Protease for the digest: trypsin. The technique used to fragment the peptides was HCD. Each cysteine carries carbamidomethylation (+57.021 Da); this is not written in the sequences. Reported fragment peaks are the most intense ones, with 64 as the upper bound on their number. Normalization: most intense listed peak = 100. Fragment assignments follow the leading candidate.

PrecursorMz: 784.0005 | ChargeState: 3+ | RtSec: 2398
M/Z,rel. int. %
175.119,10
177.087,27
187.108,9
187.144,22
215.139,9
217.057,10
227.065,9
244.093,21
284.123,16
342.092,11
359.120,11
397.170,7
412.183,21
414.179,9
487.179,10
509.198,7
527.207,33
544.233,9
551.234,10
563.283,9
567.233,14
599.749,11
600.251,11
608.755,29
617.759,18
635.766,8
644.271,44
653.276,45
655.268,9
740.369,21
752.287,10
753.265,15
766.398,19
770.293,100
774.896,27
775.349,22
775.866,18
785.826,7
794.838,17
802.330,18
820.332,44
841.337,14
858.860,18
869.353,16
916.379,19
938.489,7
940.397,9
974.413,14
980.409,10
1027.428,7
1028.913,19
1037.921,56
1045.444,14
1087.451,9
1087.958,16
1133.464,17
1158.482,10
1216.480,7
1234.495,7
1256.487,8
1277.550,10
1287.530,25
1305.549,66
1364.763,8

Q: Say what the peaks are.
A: y2 +AS 177.087, y10 1045.444, b3 +EFH 414.179, b4 +H 551.234, b7 +GPD 820.332, b10 +PTD 1133.464, b10 2+ 567.233, b11 +T 1234.495, b11 2+ 617.759, b12 +A 1305.549, b12 2+ 653.276, b15 2+ +PGE 794.838, b16 2+ +Q 858.860, b17 2+ +D 916.379, b18 2+ +Q 980.409, b19 2+ +D 1037.921, b20 2+ +V 1087.451, y10-H2O 1027.428, b7-H2O 802.330, b11-H2O 2+ 608.755, b12-H2O 1287.530, b12-H2O 2+ 644.271, b15-H2O 2+ 785.826, b19-H2O 2+ 1028.913, a12 1277.550, int(QD) 244.093, int(PGE) 284.123, int(DQD) 359.120, int(PGEQ) 412.183, int(QDQD) 487.179, int(PGEQD) 527.207, int(PGEQDQ) 655.268, b20 2+ M+1 1087.958

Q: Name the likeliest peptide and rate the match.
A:
1. EFHHGPDPTDTAPGEQDQDVAS [99%]

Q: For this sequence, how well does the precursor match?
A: Against the calculated m/z of 784.0000, the error is +0.6 ppm.

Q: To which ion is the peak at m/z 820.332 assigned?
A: m/z 820.332 represents b7, namely the first 7 residues (EFHHGPD), charge 1+.

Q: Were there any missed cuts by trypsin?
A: No missed cleavages.